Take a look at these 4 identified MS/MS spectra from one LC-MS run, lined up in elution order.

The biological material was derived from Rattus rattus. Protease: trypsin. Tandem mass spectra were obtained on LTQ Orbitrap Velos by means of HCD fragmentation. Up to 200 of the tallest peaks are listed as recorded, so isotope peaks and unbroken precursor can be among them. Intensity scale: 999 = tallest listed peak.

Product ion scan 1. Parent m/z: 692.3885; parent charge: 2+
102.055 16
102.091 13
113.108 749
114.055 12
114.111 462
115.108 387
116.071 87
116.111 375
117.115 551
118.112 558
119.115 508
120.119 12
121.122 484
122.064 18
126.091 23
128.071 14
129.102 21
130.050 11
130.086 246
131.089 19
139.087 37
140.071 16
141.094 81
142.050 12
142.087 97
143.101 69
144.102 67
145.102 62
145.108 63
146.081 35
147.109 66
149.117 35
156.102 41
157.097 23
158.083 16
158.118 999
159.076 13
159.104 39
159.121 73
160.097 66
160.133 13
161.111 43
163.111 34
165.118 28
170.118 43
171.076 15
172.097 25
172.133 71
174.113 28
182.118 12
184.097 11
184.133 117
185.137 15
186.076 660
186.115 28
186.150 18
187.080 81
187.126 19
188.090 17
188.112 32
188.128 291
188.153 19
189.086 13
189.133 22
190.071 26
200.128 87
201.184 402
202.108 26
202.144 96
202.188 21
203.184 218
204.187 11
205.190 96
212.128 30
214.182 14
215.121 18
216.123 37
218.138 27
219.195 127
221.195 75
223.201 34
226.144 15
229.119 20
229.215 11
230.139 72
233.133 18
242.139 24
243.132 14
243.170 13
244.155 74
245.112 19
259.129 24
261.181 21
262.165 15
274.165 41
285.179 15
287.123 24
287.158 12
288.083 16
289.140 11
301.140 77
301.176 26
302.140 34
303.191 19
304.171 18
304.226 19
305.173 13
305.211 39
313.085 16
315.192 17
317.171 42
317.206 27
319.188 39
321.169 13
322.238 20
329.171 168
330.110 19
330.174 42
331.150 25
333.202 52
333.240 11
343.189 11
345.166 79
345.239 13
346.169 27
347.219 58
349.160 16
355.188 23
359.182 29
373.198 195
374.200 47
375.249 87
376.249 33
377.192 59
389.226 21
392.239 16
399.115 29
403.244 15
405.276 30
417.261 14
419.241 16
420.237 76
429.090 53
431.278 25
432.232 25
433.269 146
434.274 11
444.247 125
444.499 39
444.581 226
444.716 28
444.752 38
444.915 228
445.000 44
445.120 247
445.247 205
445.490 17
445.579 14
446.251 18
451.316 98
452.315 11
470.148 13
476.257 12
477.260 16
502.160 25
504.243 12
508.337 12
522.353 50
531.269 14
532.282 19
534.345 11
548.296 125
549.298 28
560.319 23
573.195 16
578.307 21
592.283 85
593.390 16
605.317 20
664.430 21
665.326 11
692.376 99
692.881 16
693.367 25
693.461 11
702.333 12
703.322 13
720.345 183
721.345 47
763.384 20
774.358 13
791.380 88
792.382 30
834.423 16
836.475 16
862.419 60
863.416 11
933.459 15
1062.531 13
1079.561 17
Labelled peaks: y1 = 451.316, y2 = 522.353, y3 = 593.390, y4 = 664.430, y6 = 836.475, y7^2 = 476.257, b1 = 433.269, b2 = 548.296, b3 = 605.317, b4 = 720.345, b5 = 791.380, b6 = 862.419, b7 = 933.459, b2-NH3 = 531.269, b4-H2O = 702.333, b4-NH3 = 703.322, b5-NH3 = 774.358, a1 = 405.276, a5 = 763.384, a6 = 834.423, precursor^2 = 692.376, cleaved tag = 305.211, reporter ion = 113.108, reporter ion = 114.111, reporter ion = 115.108, reporter ion = 116.111, reporter ion = 117.115, reporter ion = 118.112, reporter ion = 119.115, reporter ion = 120.119, reporter ion = 121.122, b1 isotope = 434.274, y1 isotope = 452.315, b2 isotope = 549.298, precursor^2 isotope = 692.881, b4 isotope = 721.345, b5 isotope = 792.382, b6 isotope = 863.416
Proposed peptide: [+304.2054]-QDGDAAAK[+304.2054]
Chance of being right: 90%

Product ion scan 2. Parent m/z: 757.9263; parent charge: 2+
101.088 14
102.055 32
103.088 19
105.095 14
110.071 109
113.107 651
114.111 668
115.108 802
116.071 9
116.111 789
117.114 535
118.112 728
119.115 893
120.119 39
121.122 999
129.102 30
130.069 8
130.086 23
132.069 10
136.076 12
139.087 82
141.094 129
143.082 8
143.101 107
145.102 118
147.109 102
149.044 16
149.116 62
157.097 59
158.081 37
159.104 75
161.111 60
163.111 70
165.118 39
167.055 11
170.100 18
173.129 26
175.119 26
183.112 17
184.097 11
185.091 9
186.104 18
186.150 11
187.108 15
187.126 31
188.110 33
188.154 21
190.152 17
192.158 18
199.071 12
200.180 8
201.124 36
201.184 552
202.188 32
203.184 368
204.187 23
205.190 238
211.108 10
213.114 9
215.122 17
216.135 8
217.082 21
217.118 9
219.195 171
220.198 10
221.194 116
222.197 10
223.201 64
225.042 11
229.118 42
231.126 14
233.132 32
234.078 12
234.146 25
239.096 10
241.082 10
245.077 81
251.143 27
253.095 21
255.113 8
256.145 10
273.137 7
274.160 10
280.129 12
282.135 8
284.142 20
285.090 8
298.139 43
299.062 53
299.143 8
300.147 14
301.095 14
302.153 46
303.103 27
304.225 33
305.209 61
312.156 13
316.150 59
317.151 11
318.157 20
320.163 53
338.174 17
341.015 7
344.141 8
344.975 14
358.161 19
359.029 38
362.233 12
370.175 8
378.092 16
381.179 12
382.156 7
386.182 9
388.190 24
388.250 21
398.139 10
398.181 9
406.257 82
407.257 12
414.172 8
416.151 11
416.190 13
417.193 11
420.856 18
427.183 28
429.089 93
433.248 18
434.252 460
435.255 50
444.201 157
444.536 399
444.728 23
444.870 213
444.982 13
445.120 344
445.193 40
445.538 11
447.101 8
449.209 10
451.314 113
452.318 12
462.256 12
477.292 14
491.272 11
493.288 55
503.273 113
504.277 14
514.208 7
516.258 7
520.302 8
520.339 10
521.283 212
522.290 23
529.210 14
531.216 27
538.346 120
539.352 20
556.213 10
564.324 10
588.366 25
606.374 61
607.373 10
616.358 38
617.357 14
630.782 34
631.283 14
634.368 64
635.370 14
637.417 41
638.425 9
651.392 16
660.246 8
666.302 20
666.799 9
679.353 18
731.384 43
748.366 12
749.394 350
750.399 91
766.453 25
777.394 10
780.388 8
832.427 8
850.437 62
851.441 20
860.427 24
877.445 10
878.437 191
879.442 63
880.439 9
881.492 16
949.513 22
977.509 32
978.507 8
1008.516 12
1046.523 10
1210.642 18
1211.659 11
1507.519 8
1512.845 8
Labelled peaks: y1 = 451.314, y2 = 538.346, y3 = 637.417, y4 = 766.453, y5 = 881.492, b1 = 434.252, b2 = 521.283, b3 = 634.368, b4 = 749.394, b5 = 878.437, b6 = 977.509, y2-H2O = 520.339, b2-H2O = 503.273, b3-H2O = 616.358, b4-H2O = 731.384, b5-H2O = 860.427, b7-H2O = 1046.523, a1 = 406.257, a2 = 493.288, a3 = 606.374, a5 = 850.437, a6 = 949.513, int(SLD-H2O) = 298.139, int(SLD) = 316.150, int(DEV) = 344.141, int(LDE) = 358.161, int(SLDE) = 445.193, Imm-E = 102.055, cleaved tag = 305.209, reporter ion = 113.107, reporter ion = 114.111, reporter ion = 115.108, reporter ion = 116.111, reporter ion = 117.114, reporter ion = 118.112, reporter ion = 119.115, reporter ion = 120.119, reporter ion = 121.122, int(SLD-H2O) isotope = 299.143, int(SLD) isotope = 317.151, a1 isotope = 407.257, b1 isotope = 435.255, y1 isotope = 452.318, b2-H2O isotope = 504.277, b2 isotope = 522.290, y2 isotope = 539.352, a3 isotope = 607.373, b3-H2O isotope = 617.357, b3 isotope = 635.370, y3 isotope = 638.425, b4 isotope = 750.399, a5 isotope = 851.441, b5 isotope = 879.442, b5 2nd isotope = 880.439, b6 isotope = 978.507
Proposed peptide: [+304.2054]-ESLDEVSK[+304.2054]
Chance of being right: 99%

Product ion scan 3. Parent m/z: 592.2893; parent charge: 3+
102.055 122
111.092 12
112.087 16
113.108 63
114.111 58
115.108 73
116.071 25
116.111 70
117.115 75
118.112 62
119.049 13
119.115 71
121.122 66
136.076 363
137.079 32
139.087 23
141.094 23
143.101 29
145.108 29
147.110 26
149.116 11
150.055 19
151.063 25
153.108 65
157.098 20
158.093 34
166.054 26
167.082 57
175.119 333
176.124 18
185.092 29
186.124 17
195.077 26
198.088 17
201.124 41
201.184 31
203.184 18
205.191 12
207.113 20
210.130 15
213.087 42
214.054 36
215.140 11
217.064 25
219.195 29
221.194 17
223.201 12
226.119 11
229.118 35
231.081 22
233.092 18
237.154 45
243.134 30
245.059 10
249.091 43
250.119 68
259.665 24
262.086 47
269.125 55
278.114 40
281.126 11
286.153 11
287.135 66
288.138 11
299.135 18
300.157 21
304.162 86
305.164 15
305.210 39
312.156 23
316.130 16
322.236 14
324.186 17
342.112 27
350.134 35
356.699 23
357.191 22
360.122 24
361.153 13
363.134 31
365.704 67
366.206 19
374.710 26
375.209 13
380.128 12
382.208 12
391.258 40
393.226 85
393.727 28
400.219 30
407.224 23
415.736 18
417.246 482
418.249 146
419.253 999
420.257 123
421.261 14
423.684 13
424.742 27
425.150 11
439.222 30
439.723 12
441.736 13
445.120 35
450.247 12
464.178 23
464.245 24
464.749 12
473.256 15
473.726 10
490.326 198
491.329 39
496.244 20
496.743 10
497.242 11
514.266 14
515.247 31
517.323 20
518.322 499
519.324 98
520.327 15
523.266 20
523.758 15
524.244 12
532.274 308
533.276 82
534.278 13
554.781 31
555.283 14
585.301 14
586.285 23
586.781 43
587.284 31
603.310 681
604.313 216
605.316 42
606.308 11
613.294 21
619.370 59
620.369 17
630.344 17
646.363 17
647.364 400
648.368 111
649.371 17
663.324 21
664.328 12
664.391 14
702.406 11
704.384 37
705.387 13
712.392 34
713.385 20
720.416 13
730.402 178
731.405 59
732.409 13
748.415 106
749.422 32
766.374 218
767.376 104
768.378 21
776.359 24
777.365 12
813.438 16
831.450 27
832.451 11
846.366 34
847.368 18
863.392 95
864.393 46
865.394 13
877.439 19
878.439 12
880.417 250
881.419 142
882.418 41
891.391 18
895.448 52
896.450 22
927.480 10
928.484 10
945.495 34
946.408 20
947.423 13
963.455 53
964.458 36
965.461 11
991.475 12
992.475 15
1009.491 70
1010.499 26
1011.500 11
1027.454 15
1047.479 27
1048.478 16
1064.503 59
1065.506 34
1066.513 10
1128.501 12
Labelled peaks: y1 = 175.119, y2 = 304.162, y3 = 417.246, y4 = 532.274, y5 = 603.310, y6 = 766.374, y7 = 880.417, y8 = 1027.454, y9 = 1128.501, b1 = 419.253, b2 = 518.322, b3 = 647.364, b4 = 748.415, b5 = 895.448, b6 = 1009.491, y1-NH3 = 158.093, y2-H2O = 286.153, y2-NH3 = 287.135, y3-NH3 = 400.219, y4-H2O = 514.266, y4-NH3 = 515.247, y5-H2O = 585.301, y7-NH3 = 863.392, y8-CH4SO = 963.455, y9-CH4SO = 1064.503, b3-NH3 = 630.344, b4-H2O = 730.402, b5-CH4SO = 831.450, b5-H2O = 877.439, b6-CH4SO = 945.495, b6-H2O = 991.475, b6-NH3 = 992.475, a1 = 391.258, a2 = 490.326, a3 = 619.370, a4 = 720.416, precursor-H2O^3 = 586.285, int(VE-CO) = 201.124, int(IE-CO) = 215.140, int(VE) = 229.118, int(TM[+15.9949]-H2O) = 231.081, int(IE) = 243.134, int(TM[+15.9949]) = 249.091, int(NY-CO) = 250.119, int(M[+15.9949]N) = 262.086, int(NY) = 278.114, int(ADI) = 300.157, int(YAD) = 350.134, int(TM[+15.9949]N) = 363.134, int(M[+15.9949]NY) = 425.150, int(NYAD) = 464.178, Imm-E = 102.055, Imm-R-NH3 = 112.087, Imm-Y = 136.076, cleaved tag = 305.210, reporter ion = 113.108, reporter ion = 114.111, reporter ion = 115.108, reporter ion = 116.111, reporter ion = 117.115, reporter ion = 118.112, reporter ion = 119.115, reporter ion = 121.122, Imm-Y isotope = 137.079, y1 isotope = 176.124, y2-NH3 isotope = 288.138, y2 isotope = 305.164, y3 isotope = 418.249, b1 isotope = 420.257, b1 2nd isotope = 421.261, a2 isotope = 491.329, b2 isotope = 519.324, b2 2nd isotope = 520.327, y4 isotope = 533.276, y4 2nd isotope = 534.278, y5 isotope = 604.313, y5 2nd isotope = 605.316, a3 isotope = 620.369, b3 isotope = 648.368, b3 2nd isotope = 649.371, b4-H2O isotope = 731.405, b4-H2O 2nd isotope = 732.409, b4 isotope = 749.422, y6 isotope = 767.376, y6 2nd isotope = 768.378, b5-CH4SO isotope = 832.451, y7-NH3 isotope = 864.393, y7-NH3 2nd isotope = 865.394, b5-H2O isotope = 878.439, y7 isotope = 881.419, y7 2nd isotope = 882.418, b5 isotope = 896.450, y8-CH4SO isotope = 964.458, y8-CH4SO 2nd isotope = 965.461, b6 isotope = 1010.499, b6 2nd isotope = 1011.500, y9-CH4SO isotope = 1065.506, y9-CH4SO 2nd isotope = 1066.513
Proposed peptide: [+304.2054]-NVETM[+15.9949]NYADIER
Chance of being right: 99%

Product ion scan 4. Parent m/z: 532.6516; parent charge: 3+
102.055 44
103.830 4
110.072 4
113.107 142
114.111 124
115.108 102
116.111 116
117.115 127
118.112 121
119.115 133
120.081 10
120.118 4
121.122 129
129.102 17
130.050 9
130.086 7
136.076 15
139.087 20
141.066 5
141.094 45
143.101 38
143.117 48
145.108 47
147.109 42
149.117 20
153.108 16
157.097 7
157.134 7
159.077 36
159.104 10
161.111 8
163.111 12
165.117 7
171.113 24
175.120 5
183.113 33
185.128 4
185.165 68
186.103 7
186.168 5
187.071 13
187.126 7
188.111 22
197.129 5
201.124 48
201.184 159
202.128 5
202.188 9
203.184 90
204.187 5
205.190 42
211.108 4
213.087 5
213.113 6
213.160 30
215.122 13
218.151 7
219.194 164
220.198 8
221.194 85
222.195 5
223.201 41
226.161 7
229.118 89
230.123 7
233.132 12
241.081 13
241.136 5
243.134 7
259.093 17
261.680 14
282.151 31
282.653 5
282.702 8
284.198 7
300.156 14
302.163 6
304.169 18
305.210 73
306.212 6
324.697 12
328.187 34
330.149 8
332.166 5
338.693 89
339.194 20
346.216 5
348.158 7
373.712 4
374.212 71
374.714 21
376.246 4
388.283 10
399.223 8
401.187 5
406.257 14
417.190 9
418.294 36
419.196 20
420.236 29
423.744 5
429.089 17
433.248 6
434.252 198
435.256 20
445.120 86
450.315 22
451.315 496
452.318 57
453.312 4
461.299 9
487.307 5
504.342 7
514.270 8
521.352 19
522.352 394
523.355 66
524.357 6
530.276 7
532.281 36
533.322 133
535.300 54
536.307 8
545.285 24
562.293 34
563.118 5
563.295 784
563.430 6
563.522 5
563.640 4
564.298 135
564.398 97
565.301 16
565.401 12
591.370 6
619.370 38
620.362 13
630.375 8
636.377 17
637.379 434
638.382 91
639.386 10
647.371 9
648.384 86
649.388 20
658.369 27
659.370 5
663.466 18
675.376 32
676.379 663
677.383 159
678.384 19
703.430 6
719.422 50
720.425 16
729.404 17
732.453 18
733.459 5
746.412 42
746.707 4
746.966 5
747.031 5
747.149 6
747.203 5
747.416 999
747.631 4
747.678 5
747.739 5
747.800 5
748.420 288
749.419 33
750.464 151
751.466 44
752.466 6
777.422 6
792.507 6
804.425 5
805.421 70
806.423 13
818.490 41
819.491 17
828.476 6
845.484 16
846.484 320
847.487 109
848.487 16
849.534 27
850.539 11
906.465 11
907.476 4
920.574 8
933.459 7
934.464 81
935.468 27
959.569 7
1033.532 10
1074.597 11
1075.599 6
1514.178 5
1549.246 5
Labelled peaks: y1 = 451.315, y1^2 = 226.161, y2 = 522.352, y2^2 = 261.680, y3 = 637.379, y4 = 750.464, y5 = 849.534, y6 = 920.574, b1 = 434.252, b2 = 563.295, b3 = 676.379, b4 = 747.416, b5 = 846.484, b6 = 959.569, b7 = 1074.597, y2-H2O = 504.342, y3-H2O = 619.370, y4-H2O = 732.453, b2-H2O = 545.285, b3-H2O = 658.369, b4-H2O = 729.404, b5-H2O = 828.476, a1 = 406.257, a2 = 535.300, a3 = 648.384, a4 = 719.422, a5 = 818.490, int(AV-CO) = 143.117, int(IA-CO) = 157.134, int(DA-CO) = 159.077, int(AV) = 171.113, int(IA) = 185.128, int(VL-CO) = 185.165, int(DA) = 187.071, int(LD-CO) = 201.124, int(VL) = 213.160, int(LD) = 229.118, int(EI) = 243.134, int(IAV) = 284.198, int(LDA) = 300.156, int(VLD) = 328.187, int(AVLD) = 399.223, Imm-E = 102.055, cleaved tag = 305.210, reporter ion = 113.107, reporter ion = 114.111, reporter ion = 115.108, reporter ion = 116.111, reporter ion = 117.115, reporter ion = 118.112, reporter ion = 119.115, reporter ion = 120.118, reporter ion = 121.122, int(VL-CO) isotope = 186.168, int(LD-CO) isotope = 202.128, int(LD) isotope = 230.123, cleaved tag isotope = 306.212, b1 isotope = 435.256, y1 isotope = 452.318, y2 isotope = 523.355, y2 2nd isotope = 524.357, a2 isotope = 536.307, y3 isotope = 638.382, y3 2nd isotope = 639.386, a3 isotope = 649.388, b3-H2O isotope = 659.370, b3 isotope = 677.383, b3 2nd isotope = 678.384, a4 isotope = 720.425, y4-H2O isotope = 733.459, y4 isotope = 751.466, y4 2nd isotope = 752.466, a5 isotope = 819.491, b5 isotope = 847.487, b5 2nd isotope = 848.487, y5 isotope = 850.539, b7 isotope = 1075.599
Proposed peptide: [+304.2054]-EEIAVLDAK[+304.2054]
Chance of being right: 99%